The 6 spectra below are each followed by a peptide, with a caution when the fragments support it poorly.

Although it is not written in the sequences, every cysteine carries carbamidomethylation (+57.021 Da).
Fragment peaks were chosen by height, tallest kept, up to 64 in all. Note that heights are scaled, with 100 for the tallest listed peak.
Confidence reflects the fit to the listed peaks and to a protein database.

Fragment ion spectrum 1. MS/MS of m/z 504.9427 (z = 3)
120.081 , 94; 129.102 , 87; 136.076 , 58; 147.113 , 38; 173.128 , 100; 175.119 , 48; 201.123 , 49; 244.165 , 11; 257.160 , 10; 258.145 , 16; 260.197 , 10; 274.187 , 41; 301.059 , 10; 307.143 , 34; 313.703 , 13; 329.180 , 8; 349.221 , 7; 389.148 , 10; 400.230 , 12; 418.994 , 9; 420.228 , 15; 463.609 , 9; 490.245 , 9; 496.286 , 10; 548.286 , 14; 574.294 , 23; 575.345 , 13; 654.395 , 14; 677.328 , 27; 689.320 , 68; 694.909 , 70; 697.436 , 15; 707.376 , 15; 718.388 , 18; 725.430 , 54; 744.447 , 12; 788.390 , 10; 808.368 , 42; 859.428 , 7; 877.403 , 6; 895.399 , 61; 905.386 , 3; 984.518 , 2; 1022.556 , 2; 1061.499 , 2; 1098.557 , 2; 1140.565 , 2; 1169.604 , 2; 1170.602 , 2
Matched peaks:
| m/z | ion |
|---|---|
| 129.102 | a2 |
| 689.320 | y6 |
| 725.430 | b7 |
| 175.119 | y1 |
| 274.187 | y2 |
| 574.294 | y5 |
| 707.376 | y13²⁺ |
| 697.436 | a7 |
| 654.395 | b6 |
| 788.390 | y7 |
| 257.160 | y2-NH3 |
| 859.428 | y8 |
Ranked matches:
- VGDRILAVN(+0.98)GQDVR - 99%
PTMs: deamidation on N9
Taxon: Homo sapiens
Residues the ladder does not order: G2-L6, G10-D12

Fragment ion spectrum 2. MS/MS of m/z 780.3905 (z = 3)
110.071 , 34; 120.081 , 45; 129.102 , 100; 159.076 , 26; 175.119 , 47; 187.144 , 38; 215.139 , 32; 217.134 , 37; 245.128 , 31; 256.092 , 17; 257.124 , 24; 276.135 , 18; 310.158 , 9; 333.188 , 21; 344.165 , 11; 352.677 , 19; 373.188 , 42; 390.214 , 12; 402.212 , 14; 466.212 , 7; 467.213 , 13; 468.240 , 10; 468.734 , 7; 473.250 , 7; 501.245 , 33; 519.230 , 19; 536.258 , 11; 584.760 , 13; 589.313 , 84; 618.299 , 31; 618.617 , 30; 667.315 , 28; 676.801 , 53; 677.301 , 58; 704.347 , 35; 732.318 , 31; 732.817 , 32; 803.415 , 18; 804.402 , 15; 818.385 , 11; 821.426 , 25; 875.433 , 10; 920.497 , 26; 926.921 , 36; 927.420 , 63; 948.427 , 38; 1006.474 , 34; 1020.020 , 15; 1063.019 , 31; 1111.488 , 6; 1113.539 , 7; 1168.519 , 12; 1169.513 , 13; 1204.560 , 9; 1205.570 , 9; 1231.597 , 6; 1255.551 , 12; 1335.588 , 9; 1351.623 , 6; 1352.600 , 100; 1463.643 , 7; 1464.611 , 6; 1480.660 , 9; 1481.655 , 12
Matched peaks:
| m/z | ion |
|---|---|
| 589.313 | y5 |
| 175.119 | y1 |
| 120.081 | F immonium |
| 187.144 | a2 |
| 704.347 | y6 |
| 215.139 | b2 |
| 667.315 | y11-H2O²⁺ |
| 352.677 | y6²⁺ |
| 818.385 | y7 |
| 344.165 | y6-NH3²⁺ |
| 875.433 | b15²⁺ |
| 1205.570 | y10 M+1 |
| 1204.560 | y10 |
| 1351.623 | y11 |
Ranked matches:
- ITIGNKTCVFEKENDPSVMR selected as M+1 - 80%

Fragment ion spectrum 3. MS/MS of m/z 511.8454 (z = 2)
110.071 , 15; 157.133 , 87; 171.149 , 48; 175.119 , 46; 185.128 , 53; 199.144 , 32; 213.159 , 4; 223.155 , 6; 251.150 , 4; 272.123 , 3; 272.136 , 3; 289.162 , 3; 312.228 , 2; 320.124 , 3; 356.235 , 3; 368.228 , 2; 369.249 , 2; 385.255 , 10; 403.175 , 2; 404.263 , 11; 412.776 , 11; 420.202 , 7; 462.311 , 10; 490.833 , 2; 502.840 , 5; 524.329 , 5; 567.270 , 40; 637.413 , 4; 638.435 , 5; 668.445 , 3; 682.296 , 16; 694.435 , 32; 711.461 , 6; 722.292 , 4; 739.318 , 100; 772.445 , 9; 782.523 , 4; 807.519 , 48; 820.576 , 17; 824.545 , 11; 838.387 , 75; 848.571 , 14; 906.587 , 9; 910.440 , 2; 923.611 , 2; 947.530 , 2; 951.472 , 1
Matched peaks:
| m/z | ion |
|---|---|
| 171.149 | a2 |
| 807.519 | y7-NH3 |
| 175.119 | y1 |
| 694.435 | y6-NH3 |
| 199.144 | b2 |
| 820.576 | a8 |
| 848.571 | b8 |
| 404.263 | y7-NH3²⁺ |
| 824.545 | y7 |
| 412.776 | y7²⁺ |
| 385.255 | y3 |
| 462.311 | y8²⁺ |
| 906.587 | y8-NH3 |
| 711.461 | y6 |
| 638.435 | b6 |
| 524.329 | y4-NH3 |
| 502.840 | prec-H2O²⁺ |
| 637.413 | y5-NH3 |
| 213.159 | VL internal |
| 356.235 | y6²⁺ |
| 369.249 | b4 |
| 368.228 | y3-NH3 |
| 312.228 | b3 |
| 923.611 | y8 |
Ranked matches:
- VVLGIRPIR - 99%
PTMs: none
Taxon: Homo sapiens
Specificity: one end was not made by the enzyme
Residues the ladder does not order: I5-R6, P7-I8

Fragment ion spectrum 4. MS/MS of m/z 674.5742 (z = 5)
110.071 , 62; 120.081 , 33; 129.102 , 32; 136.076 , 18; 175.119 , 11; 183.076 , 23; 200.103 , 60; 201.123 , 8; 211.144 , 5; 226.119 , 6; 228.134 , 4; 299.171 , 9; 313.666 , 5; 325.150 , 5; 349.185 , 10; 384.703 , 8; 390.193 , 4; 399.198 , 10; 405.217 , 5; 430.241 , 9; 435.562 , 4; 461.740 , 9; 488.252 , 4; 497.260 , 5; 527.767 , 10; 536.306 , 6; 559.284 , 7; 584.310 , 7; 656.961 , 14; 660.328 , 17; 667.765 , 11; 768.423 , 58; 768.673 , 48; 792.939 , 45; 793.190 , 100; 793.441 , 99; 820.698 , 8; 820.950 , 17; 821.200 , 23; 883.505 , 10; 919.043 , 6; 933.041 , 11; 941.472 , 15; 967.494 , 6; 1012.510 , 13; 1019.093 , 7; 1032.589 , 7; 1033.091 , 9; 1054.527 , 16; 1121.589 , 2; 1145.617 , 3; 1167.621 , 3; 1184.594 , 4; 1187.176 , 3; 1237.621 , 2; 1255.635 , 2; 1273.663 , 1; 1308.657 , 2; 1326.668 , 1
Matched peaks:
| m/z | ion |
|---|---|
| 110.071 | H immonium |
| 200.103 | b2 |
| 183.076 | b2-NH3 |
| 660.328 | y6 |
| 1054.527 | y10 |
| 175.119 | y1 |
| 527.767 | y10²⁺ |
| 399.198 | y7²⁺ |
| 1033.091 | b20²⁺ M+1 |
| 430.241 | y4 |
| 299.171 | b3 |
| 559.284 | y5 |
| 1032.589 | b20²⁺ |
| 967.494 | y9 |
| 435.562 | y12³⁺ |
| 228.134 | VAG internal |
| 390.193 | y7-H2O²⁺ |
| 1167.621 | y11 |
Ranked matches:
- AQVADVVVSRWLRVTVAGGVHISGLHTESAPR selected as M+1 - 90%
PTMs: none
Taxon: Homo sapiens
Residues the ladder does not order: A1-Q2, A4-V20, G24-L25, S29-P31

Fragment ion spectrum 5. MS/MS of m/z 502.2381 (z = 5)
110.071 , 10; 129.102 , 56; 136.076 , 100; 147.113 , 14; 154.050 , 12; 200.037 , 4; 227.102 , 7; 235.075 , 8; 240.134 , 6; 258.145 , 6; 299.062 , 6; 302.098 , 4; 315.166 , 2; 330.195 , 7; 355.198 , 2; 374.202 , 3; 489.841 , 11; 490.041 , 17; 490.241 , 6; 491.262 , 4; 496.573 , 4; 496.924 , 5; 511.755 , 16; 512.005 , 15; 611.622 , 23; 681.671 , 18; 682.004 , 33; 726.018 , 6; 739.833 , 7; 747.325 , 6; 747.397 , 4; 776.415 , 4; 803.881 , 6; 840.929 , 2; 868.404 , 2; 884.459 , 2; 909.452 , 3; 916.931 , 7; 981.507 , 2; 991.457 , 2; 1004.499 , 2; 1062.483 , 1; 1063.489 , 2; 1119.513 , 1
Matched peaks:
| m/z | ion |
|---|---|
| 136.076 | Y immonium |
| 129.102 | y1-H2O |
| 682.004 | y17³⁺ |
| 147.113 | y1 |
| 110.071 | H immonium |
| 258.145 | y2-H2O |
| 302.098 | N(+0.98)DA internal |
| 491.262 | y8²⁺ |
| 747.397 | y6 |
| 374.202 | y6²⁺ |
| 909.452 | y15²⁺ |
| 981.507 | y8 |
| 840.929 | y14²⁺ |
| 884.459 | y7 |
Ranked matches:
- YNGEPEHIERN(+0.98)DAPHKNTQEK - 50%
- YN(+0.98)GEPEHIERNDAPHKNTQEK - 25%
The doubt is over which residue is modified.

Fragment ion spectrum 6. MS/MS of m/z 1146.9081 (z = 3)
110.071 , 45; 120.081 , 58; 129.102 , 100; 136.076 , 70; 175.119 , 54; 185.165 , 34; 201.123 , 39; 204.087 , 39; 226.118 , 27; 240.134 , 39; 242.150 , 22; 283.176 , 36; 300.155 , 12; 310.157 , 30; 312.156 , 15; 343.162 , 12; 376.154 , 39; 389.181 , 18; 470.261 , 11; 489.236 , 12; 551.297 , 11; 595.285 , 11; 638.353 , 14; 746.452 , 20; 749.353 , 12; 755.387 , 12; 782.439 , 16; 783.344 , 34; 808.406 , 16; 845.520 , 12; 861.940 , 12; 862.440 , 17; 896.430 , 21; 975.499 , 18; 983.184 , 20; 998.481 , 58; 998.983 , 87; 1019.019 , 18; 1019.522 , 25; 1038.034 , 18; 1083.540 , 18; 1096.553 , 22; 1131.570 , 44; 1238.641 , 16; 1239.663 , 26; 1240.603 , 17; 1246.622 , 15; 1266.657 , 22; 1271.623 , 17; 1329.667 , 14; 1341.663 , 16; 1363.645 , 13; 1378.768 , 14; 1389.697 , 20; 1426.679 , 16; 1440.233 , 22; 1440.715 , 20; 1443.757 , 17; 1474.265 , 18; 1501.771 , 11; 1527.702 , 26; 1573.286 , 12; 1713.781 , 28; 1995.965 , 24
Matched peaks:
| m/z | ion |
|---|---|
| 998.983 | y18²⁺ M+1 |
| 120.081 | F immonium |
| 998.481 | y18²⁺ |
| 175.119 | y1 |
| 201.123 | a2 |
| 376.154 | b3 |
| 283.176 | PGK internal |
| 783.344 | y7 |
| 1713.781 | y15 |
| 1527.702 | y14 |
| 1995.965 | y18 |
| 1096.553 | y10 |
| 896.430 | y8 |
| 1240.603 | b12-H2O |
| 1271.623 | b24²⁺ |
| 1426.679 | y13 |
| 782.439 | b8-CH4SO |
| 312.156 | b3-CH4SO |
| 1329.667 | b13 |
| 489.236 | b4 |
| 300.155 | DAI internal |
| 595.285 | y5 |
Ranked matches:
- DIM(+15.99)LATGKLSPDAIPGKWTSQDSLLGMEFSGR selected as M+1 - 90%
PTMs: oxidation on M3
Taxon: Homo sapiens
Residues the ladder does not order: D1-M3, A5-A13, P15-K17, S20-D22, S23-L24, G26-M27, E28-G31

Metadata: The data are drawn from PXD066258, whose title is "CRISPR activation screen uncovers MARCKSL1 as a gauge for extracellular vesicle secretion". The sample was sourced from Homo sapiens. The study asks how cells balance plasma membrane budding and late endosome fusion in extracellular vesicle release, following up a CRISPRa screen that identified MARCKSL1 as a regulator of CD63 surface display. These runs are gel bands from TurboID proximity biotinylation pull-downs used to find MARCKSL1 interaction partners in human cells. TurboID streptavidin pull-down gel bands; reduction, alkylation, in-gel trypsin digestion. Digestion of the proteins employed trypsin. Ion dissociation was performed by HCD.